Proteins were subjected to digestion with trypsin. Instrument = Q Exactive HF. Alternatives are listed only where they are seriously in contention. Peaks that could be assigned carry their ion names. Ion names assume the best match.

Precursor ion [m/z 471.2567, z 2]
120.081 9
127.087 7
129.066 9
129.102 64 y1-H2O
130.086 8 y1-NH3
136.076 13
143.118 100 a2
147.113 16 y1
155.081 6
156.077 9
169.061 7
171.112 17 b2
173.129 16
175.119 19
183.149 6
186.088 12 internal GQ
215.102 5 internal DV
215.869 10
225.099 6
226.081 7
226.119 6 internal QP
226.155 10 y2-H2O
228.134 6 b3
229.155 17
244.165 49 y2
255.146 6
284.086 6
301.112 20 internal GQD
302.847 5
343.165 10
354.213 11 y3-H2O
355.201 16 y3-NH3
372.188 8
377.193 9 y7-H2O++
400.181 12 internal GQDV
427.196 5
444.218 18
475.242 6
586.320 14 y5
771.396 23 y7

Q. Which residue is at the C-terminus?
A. Lysine (K)

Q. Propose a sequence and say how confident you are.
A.
#1 GIGQDVQPK (0.99)

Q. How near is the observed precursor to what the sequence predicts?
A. Calc. m/z 471.2562, error +1.1 ppm.

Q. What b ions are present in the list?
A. b2 and b3.

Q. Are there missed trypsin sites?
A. It has none.